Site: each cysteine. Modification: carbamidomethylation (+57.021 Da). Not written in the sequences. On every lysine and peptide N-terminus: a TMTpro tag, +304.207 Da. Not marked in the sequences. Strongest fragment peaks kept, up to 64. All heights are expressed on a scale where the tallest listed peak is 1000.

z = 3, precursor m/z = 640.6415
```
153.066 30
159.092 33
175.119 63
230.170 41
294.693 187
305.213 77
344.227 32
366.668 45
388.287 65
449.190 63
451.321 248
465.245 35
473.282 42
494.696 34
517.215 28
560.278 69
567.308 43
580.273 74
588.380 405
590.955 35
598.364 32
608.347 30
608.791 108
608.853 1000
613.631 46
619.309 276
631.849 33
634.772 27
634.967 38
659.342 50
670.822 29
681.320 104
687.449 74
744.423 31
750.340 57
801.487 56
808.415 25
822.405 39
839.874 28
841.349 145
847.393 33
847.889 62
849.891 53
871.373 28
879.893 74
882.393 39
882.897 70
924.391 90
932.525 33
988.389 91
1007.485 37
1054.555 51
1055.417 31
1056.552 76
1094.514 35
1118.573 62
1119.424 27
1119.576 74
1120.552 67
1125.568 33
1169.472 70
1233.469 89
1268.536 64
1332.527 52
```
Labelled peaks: y2++ (294.69), tag ion (305.21), y3++ (344.23), y1 (451.32), b1 (465.25), b2 (580.27), y2 (588.38), prec-CH4SO+++ (619.31), prec-NH3+++ (634.97), y8++ (670.82), b3 (681.32), y3 (687.45), y4 (801.49), b4 (841.35), b5-CH4SO (924.39), y5 (932.53), b5 (988.39), b6 (1119.42), b7-CH4SO (1169.47), b7 (1233.47), b8-CH4SO (1268.54), b8 (1332.53)
Matches: {"CDTCM(+15.99)MNVHK": "very strong"}
PTMs: oxidation on M5 | Calculated monoisotopic mass: 1918.9019 Da | Matched intensity: 44% | Cleavages seen: 9 of 9 | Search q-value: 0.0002 | From protein: Protein kinase C beta type (Prkcb, P68404) | Protein positions: 132-141 | Taxon: Mus musculus | Precursor neutral mass: 1918.903 Da | Order not fixed by the main ion series: none

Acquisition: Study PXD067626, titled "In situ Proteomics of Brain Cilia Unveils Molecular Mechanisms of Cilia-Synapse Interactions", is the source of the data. The biological material was derived from Mus musculus. Conditions of this sample: extract: streptavidin-enriched biotinylated proteins; fraction: fraction 6. Peptides were produced with trypsin as the protease. Ion dissociation was performed by HCD.